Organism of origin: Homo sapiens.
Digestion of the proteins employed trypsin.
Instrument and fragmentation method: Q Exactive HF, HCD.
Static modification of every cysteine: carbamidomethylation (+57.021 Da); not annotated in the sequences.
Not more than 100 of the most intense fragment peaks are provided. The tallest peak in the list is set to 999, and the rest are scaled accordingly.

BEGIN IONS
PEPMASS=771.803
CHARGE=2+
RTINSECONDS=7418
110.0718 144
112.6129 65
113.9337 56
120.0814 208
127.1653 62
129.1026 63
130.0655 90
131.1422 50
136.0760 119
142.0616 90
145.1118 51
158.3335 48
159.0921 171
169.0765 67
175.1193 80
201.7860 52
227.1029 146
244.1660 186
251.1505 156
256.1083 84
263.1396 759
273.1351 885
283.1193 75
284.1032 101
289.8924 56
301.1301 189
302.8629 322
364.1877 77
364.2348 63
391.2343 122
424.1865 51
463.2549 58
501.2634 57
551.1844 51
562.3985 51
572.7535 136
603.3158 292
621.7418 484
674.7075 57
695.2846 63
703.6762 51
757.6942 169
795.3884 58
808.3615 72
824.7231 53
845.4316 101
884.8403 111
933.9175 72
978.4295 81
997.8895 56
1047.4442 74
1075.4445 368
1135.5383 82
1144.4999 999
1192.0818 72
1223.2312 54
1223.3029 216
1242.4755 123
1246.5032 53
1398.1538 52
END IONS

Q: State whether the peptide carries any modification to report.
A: The answer is yes: phosphorylation on S4.

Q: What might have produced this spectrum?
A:
- NWPS[+79.9663]DEMPDFPK - firm, 99%

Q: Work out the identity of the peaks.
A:
120.0814: imm(F)
129.1026: y1-H2O
159.0921: imm(W)
244.1660: y2
273.1351: a2
283.1193: b2-H2O
284.1032: b2-NH3
301.1301: b2
391.2343: y3
572.7535: y10-H3PO4++
603.3158: y5
621.7418: y10++
978.4295: y8
1047.4442: y9-H3PO4
1144.4999: y10-H3PO4
1242.4755: y10

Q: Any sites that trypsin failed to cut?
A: Missed sites: 0.

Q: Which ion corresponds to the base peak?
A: The peak at m/z 1144.4999 is assigned to y10-H3PO4, which represents the last 10 residues (PSDEMPDFPK), charge 1+ after loss of phosphoric acid.

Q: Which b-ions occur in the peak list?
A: b2.